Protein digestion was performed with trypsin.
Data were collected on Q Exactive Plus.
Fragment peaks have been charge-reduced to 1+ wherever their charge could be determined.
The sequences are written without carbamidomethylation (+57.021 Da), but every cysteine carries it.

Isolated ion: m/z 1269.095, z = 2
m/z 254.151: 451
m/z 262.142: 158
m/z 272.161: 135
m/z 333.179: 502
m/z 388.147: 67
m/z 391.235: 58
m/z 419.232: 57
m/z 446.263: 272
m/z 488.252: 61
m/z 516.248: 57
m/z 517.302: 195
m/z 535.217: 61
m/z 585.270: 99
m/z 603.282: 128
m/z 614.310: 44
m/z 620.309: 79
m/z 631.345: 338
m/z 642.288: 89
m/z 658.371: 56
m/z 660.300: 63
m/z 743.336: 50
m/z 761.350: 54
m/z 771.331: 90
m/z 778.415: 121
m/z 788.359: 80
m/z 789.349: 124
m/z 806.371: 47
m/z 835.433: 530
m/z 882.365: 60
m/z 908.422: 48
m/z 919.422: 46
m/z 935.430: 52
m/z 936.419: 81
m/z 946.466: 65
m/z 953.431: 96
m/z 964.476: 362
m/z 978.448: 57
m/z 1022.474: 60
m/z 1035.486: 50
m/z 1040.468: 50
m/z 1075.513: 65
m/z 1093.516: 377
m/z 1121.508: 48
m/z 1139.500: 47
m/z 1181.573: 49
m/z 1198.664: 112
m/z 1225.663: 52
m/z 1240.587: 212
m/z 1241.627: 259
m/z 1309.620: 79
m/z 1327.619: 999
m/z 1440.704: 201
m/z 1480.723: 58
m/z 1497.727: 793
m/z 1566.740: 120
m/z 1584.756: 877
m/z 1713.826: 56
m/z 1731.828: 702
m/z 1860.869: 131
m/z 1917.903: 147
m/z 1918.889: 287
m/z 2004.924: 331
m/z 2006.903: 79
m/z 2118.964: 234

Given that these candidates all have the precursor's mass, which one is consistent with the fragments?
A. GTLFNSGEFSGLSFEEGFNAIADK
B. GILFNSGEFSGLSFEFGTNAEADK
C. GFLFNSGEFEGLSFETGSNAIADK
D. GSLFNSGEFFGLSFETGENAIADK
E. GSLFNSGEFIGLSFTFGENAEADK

A; GTLFNSGEFSGLSFEEGFNAIADK. Matched b and y ion counts: 25 for A, 7 for B, 7 for C, 6 for D and 6 for E.

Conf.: 0.99
Fragment assignments: y12 1327.62, y15 1584.76, y14 1497.73, y16 1731.83, y8 835.43, y3 333.18, b3-H2O 254.15, y10 1093.52, y9 964.48, y6 631.35, y19 2004.92, y4 446.26, y20 2118.96, y11 1240.59, y13 1440.70, y5 517.30, y2 262.14, y18 1917.90, b3 272.16, y17 1860.87, b6-NH3 603.28, b8-NH3 789.35, y7 778.42, y15-H2O 1566.74, b9 953.43, b9-NH3 936.42, b8-H2O 788.36, b6 620.31, y12-H2O 1309.62, int(NSGE) 388.15, y10-H2O 1075.51, y9-H2O 946.47, b7-NH3 660.30, a4 391.24, b4 419.23, b5-NH3 516.25, y16-H2O 1713.83, b9-H2O 935.43, b10 1040.47, b8 806.37, y6-NH3 614.31